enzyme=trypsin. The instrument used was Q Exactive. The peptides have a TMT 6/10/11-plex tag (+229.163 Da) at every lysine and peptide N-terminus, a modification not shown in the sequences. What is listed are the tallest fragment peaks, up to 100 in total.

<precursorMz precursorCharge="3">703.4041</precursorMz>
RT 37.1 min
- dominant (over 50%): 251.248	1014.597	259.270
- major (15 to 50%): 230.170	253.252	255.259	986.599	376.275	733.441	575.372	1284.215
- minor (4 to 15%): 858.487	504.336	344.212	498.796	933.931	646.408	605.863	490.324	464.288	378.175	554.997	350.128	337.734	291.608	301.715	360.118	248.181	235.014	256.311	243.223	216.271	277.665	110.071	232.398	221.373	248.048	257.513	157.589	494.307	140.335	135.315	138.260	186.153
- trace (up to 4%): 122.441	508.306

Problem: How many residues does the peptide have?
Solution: It contains 14 residues.

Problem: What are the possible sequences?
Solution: KDGPASLM(+15.99)TSAAQK - very strong, 99%

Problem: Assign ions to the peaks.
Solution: 230.170: intact tag; 376.275: y1; 464.288: b5^2; 498.796: b6-H2O^2; 504.336: y2; 575.372: y3; 646.408: y4; 733.441: y5; 986.599: a6; 1014.597: b6

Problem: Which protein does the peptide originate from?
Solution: SMP domain-containing protein (KIW84_056656, A0A9D4X143, Pisum sativum), residues 52 to 65; number of other genes with the same peptide: 1.